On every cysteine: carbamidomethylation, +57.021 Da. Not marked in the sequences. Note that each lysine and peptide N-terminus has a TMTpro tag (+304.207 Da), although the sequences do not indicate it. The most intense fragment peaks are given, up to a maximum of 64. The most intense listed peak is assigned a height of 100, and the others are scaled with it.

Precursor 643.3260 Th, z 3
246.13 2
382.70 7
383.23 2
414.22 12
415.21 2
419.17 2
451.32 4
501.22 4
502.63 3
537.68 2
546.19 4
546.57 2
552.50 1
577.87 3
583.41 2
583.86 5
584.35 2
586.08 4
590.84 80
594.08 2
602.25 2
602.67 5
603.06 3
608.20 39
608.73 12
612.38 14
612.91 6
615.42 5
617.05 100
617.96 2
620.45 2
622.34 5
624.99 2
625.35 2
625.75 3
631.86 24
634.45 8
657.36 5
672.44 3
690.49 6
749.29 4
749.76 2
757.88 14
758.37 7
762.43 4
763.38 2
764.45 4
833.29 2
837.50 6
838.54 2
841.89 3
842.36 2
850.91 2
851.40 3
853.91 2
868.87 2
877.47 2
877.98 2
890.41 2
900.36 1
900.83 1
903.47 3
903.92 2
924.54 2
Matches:
1. LNSAFSNQM(+15.99)NSPAAR: high
Chemical formula: C74[13C]7H131N23[15N]2O27S
Precursor mass error: +1.0 ppm
Species: Streptomyces formicae
Measured neutral mass: 1926.956 Da
Ions assigned:
| m/z | ion |
|---|---|
| 414.22 | y4 |
| 415.21 | y4 13C |
| 501.22 | y5 |
| 583.86 | b8^2+ |
| 615.42 | y6 |
| 657.36 | b9^2+ |
| 672.44 | b4-H2O |
| 690.49 | b4 |
| 757.88 | b11^2+ |
| 762.43 | y7 |
| 763.38 | y7 13C |
| 837.50 | b5 |
| 838.54 | b5 13C |
| 877.47 | b14^2+ |
| 890.41 | y8 |

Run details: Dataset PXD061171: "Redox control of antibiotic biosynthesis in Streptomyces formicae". The sample originates from Streptomyces formicae. Conditions of this sample: material: whole-cell biomass; medium: SFM agar; time: 5 days growth. Protein cleavage by trypsin. MS instrument: Orbitrap Eclipse | fragmentation: CID. The fragment scans are low resolution (about ±0.5 m/z).